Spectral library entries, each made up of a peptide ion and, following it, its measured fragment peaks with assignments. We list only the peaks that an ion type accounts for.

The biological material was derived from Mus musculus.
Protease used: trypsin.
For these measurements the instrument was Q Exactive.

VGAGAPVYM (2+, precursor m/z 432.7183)
104.053 170 [imm(M)], 129.102 50 [a2+], 136.076 1000 [imm(Y)], 150.058 520 [y1+], 157.097 30 [b2+],
228.134 40 [b3+], 257.124 130 [internal GAGA], 285.157 20 [b4+], 313.121 270 [y2+], 328.198 70 [a5+],
356.193 130 [b5+], 360.192 50 [internal PVY], 524.318 70 [a7+], 534.303 20 [b7-H2O+], 552.315 80 [b7+]
Chance of being right: 99%

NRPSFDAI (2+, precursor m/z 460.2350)
120.081 240 [imm(F)], 132.102 790 [y1+], 159.076 40 [internal DA-CO], 187.071 40 [internal DA], 203.139 230 [y2+],
254.125 160 [b2-NH3+], 263.102 40 [internal FD], 271.151 210 [b2+], 359.169 70 [b6++], 394.688 30 [b7++],
447.188 110 [internal PSFD], 455.237 90 [b4+], 518.224 30 [internal PSFDA], 574.309 50 [a5+], 602.302 90 [b5+],
700.306 30 [b6-NH3+], 717.330 1000 [b6+], 760.370 50 [a7+], 770.365 20 [b7-H2O+], 788.368 420 [b7+]
Chance of being right: 98%

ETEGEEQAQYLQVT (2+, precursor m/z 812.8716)
120.066 217 [y1+], 136.076 1000 [imm(Y)], 213.087 167 [b2-H2O+], 219.134 417 [y2+], 329.182 217 [y3-H2O+],
342.130 100 [b3-H2O+], 347.193 133 [y3+], 399.150 100 [b4-H2O+], 405.214 233 [internal QYL], 528.194 150 [b5-H2O+],
546.207 100 [b5+], 657.235 117 [b6-H2O+], 803.304 133 [b7+], 856.331 217 [b8-H2O+], 874.341 217 [b8+],
984.391 133 [b9-H2O+], 1002.400 450 [b9+], 1147.450 200 [b10-H2O+], 1165.460 383 [b10+], 1278.550 117 [b11+]
Chance of being right: 99%

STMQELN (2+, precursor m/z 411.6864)
101.071 60 [imm(Q)], 102.055 90 [imm(E)], 104.053 180 [imm(M)], 116.034 30 [y1-NH3+], 133.061 1000 [y1+],
161.092 80 [a2+], 171.077 20 [b2-H2O+], 189.087 70 [b2+], 215.139 40 [internal EL-CO], 229.118 40 [y2-NH3+],
243.135 30 [internal EL], 246.144 40 [y2+], 258.109 90 [internal QE], 260.106 140 [internal MQ], 302.116 50 [b3-H2O+],
320.127 20 [b3+], 361.154 20 [internal TMQ], 371.194 40 [internal QEL], 389.148 70 [internal MQE], 430.176 10 [b4-H2O+],
448.185 60 [b4+], 559.220 30 [b5-H2O+], 560.206 10 [b5-NH3+], 577.224 60 [b5+], 673.291 20 [b6-NH3+]
Chance of being right: 98%

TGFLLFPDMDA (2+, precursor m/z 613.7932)
104.054 310 [imm(M)], 120.081 890 [imm(F)], 159.077 70 [b2+], 185.092 100 [internal PD-CO], 187.071 100 [y2-H2O+],
205.081 620 [y2+], 213.087 800 [internal PD], 219.079 90 [internal DM-CO], 227.174 90 [internal LL], 247.075 200 [internal DM],
261.158 80 [internal FL], 288.136 60 [b3-H2O+], 306.145 960 [b3+], 318.182 210 [internal GFL], 336.120 190 [y3+],
344.126 410 [internal PDM], 360.156 190 [internal FPD], 362.103 60 [internal DMD], 391.233 260 [a4+], 401.216 90 [b4-H2O+],
419.229 560 [b4+], 459.154 780 [internal PDMD], 504.317 220 [a5+], 514.306 90 [b5-H2O+], 532.314 360 [b5+],
548.205 1000 [y5+], 661.371 70 [b6-H2O+], 679.382 100 [b6+], 695.272 500 [y6+]
Chance of being right: 99%